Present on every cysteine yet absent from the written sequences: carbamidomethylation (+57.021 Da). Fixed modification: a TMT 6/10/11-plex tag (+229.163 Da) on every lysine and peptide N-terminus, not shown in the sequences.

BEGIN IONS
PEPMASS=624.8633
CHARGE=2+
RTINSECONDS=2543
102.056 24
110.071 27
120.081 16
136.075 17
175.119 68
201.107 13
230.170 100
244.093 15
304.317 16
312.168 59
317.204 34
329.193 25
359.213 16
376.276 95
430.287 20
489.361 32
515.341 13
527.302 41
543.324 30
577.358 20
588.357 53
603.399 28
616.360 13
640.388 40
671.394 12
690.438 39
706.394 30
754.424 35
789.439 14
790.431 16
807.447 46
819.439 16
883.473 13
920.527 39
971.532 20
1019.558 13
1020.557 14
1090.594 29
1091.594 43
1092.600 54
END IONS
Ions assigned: 175.119 y(1) | 329.193 y(3) | 543.324 y(5) | 819.439 y(7) | 317.204 b(1) | 430.287 b(2) | 577.358 b(3) | 706.394 b(4) | 807.447 b(5) | 920.527 b(6) | 312.168 y(3)-NH3 | 789.439 b(5)-H2O | 102.056 imm. E | 120.081 imm. F | 230.170 whole tag
Proposed peptides:
  SLFETLPGR (99%)
Modified residues: only the fixed ones
Theoretical neutral mass: 1247.7077 Da
Precursor error: +3.5 ppm
Matched intensity: 43%
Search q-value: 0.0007
Species: Rattus norvegicus
Precursor neutral mass: 1247.712 Da
Probably mixed in: EPALNEANLSNLK (3+, m/z 624.36): 376.276 y(1) | 489.361 y(2) | 527.302 b(3) | 603.399 y(3) | 640.388 b(4) | 690.438 y(4) | 883.473 b(6)

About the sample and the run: Sample origin: Rattus norvegicus. Experimental condition: material: adenohypophysis; multiplexed conditions: negative control and GnRH (gonadorelin) treated. The protease here was trypsin. MS instrument: Q Exactive HF | fragmentation: HCD.